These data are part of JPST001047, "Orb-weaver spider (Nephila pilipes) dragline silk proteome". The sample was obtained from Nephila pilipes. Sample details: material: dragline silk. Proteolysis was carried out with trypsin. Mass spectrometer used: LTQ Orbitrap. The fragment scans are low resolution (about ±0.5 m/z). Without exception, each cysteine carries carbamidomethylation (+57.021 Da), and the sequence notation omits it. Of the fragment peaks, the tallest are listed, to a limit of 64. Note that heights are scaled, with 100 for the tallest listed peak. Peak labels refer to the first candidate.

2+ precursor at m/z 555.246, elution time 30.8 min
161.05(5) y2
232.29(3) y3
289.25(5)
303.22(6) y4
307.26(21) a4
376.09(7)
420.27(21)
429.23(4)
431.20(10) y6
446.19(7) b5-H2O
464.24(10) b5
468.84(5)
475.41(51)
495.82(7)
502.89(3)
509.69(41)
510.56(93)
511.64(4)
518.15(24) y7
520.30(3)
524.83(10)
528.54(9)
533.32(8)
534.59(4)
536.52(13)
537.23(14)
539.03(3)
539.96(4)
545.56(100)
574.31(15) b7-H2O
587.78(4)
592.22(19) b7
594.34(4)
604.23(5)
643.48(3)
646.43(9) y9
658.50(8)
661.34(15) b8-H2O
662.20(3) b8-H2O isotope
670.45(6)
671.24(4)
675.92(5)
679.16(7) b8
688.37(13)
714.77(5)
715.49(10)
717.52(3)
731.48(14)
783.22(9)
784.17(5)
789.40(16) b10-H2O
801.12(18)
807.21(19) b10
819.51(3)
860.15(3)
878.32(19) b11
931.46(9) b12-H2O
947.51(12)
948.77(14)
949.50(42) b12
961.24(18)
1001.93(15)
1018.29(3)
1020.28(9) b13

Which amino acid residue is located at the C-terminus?
It is alanine (A).

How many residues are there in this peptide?
The peptide is 14 residues long.

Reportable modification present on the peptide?
No modifications to list.

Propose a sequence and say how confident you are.
GYGGEGASGAAAAA
Probability correct: 99%

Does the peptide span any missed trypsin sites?
Zero missed sites.

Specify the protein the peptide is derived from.
Major ampullate spidroin 3C variant 1 (MaSp3C1, A0A8X6USJ2), residues 586 to 599 (shared; other genes: 1).

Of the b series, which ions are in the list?
b5, b7, b8, b10, b11, b12 and b13.

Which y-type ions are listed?
y2, y3, y4, y6, y7 and y9.